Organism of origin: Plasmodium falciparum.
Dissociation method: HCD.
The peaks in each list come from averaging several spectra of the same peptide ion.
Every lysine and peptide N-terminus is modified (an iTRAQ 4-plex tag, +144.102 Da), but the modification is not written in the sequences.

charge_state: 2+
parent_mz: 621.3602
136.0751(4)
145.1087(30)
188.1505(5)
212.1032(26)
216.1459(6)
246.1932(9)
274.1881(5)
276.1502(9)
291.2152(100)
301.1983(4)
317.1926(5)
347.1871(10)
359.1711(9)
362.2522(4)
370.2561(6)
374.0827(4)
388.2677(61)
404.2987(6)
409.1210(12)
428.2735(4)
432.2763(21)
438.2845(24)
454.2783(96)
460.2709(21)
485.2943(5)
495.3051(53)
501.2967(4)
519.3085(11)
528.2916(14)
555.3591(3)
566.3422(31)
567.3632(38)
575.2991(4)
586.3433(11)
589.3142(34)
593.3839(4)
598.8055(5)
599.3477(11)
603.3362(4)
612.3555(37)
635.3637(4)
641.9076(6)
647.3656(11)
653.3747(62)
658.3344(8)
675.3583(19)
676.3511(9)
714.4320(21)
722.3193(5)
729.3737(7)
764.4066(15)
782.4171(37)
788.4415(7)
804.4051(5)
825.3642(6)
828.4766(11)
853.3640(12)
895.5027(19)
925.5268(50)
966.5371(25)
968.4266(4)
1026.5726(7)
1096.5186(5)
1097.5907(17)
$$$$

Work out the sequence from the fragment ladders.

A precursor at m/z 621.3602 with charge 2+ means a neutral mass of 1240.706 Da.

Starting from water plus a proton (19.018), the y series reads from the C-terminus:
y1 291.2152: +272.1974 = K(+144.10)
y2 454.2783: +163.0631 = Y
y3 567.3632: +113.0849 = L/I
y4 714.4320: +147.0688 = F
y5 828.4766: +114.0446 = N
y6 925.5268: +97.0502 = P
y7 1026.5726: +101.0458 = T
Difference between MH+ and the last y ion: 215.14 = A with the terminal +144.10

b ladder from the N-terminus, baseline proton = 1.007:
b1 216.1459: +215.1386 = A with the terminal +144.10
b2 317.1926: +101.0467 = T
b4 528.2916: +211.0990 = tentatively N + P, order unknown
b5 675.3583: +147.0667 = F
b6 788.4415: +113.0832 = L/I
Subtracting water and the last b ion from MH+: 435.26 = tentatively K(+144.10) + Y, order unknown

We match the spectrum to ATPNFIYK, calculated mass 1240.706 Da. The ladders do not distinguish L from I.

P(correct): 99%
Peak assignments: immonium Y 136.0751, intact tag 145.1087, a1 188.1505, b1 216.1459, y1-NH3 274.1881, y1 291.2152, b2 317.1926, internal PNF 359.1711, y2 454.2783, b4 528.2916, y3 567.3632, parent-H2O²⁺ 612.3555, a5 647.3656, b5-NH3 658.3344, b5 675.3583, b5 13C 676.3511, y4 714.4320, b6 788.4415, y5 828.4766, y6 925.5268, y7 1026.5726